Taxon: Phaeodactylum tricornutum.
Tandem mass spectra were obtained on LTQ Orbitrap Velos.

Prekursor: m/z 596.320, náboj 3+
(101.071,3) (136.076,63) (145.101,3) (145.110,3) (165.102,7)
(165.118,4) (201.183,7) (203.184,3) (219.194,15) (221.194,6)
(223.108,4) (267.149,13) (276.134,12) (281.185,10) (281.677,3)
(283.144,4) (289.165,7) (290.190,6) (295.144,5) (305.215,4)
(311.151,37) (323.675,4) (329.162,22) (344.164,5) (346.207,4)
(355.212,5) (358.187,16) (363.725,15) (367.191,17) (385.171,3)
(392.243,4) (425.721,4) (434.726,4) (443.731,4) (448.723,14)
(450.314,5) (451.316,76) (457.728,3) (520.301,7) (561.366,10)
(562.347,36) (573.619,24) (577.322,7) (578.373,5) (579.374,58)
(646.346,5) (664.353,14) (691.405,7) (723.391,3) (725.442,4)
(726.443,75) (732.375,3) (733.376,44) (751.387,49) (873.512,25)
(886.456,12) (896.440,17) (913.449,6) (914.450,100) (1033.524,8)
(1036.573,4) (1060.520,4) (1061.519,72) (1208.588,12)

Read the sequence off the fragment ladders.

The 3+ precursor at m/z 596.320 corresponds to a neutral mass of 1785.938 Da.

y ions, from the C-terminus, starting at water plus a proton (19.018):
y1 451.316: +432.298 = K(+304.21)
y2 579.374: +128.058 = Q
y3 726.443: +147.069 = F
y4 873.512: +147.069 = F
y5 1036.573: +163.061 = Y
The whole peptide (MH+) lies 750.37 above the last y ion, matching an open gap

b series, reading in from the N-terminus, initial value a proton (1.007):
b1 392.243: +391.236 = S with the terminal +304.21
b2 520.301: +128.058 = Q
b3 577.322: +57.021 = G
b4 664.353: +87.031 = S
b5 751.387: +87.034 = S
b6 914.450: +163.063 = Y
b7 1061.519: +147.069 = F
b8 1208.588: +147.069 = F
Difference between MH+ less water and the last b ion: 560.35 = a gap, perhaps K(+304.21) + Q

Calculated mass 1785.951 Da; matched peptide (itraq8)-SQGSSYFFQK(itraq8).

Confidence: secure, 99%
Annotation:
y1: 451.316
y2: 579.374
y2²⁺: 290.190
y3: 726.443
y3²⁺: 363.725
y4: 873.512
y5: 1036.573
b1: 392.243
b2: 520.301
b3: 577.322
b4: 664.353
b5: 751.387
b6: 914.450
b7: 1061.519
b8: 1208.588
y2-H2O: 561.366
y2-NH3: 562.347
y2-NH3²⁺: 281.677
y3-NH3²⁺: 355.212
b4-H2O: 646.346
b5-H2O: 733.376
b6-H2O: 896.440
a5: 723.391
a6: 886.456
a7: 1033.524
int(FF-CO): 267.149
int(FQ): 276.134
int(FF): 295.144
imm. Q: 101.071
imm. Y: 136.076
tag ion: 305.215